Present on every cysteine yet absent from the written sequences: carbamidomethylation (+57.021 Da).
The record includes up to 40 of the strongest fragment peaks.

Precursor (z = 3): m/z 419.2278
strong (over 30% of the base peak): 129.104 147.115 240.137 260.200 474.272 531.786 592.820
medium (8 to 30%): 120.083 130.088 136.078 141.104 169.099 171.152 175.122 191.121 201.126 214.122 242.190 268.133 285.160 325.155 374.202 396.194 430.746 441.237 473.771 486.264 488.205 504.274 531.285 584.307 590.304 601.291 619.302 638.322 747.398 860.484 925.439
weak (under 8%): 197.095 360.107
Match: ANVQ(-17.03)IKDEDLK (60%); or AN(-17.03)VQIKDEDLK (30%)
Protein's organism: Carnobacterium maltaromaticum; Neutral mass: 1254.662 Da
Assigned peaks (top candidate): 147.115 is y1, 260.200 is y2, 504.274 is y4, 619.302 is y5, 747.398 is y6, 374.202 is y6^2, 860.484 is y7, 430.746 is y7^2, 486.264 is y8^2, 592.820 is y10^2, 285.160 is b3, 396.194 is b4, 129.104 is y1-H2O, 130.088 is y1-NH3, 242.190 is y2-H2O, 601.291 is y5-H2O, 584.307 is y10-NH3^2, 268.133 is b3-NH3, 325.155 is int(NVQ(-17.03)), 360.107 is int(DED), 488.205 is int(KDED)

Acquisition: Sample details: material: bacterial cells; medium: meat simulation medium; time: exponential growth phase. The protease here was trypsin. Setup: Q Exactive HF-X, HCD.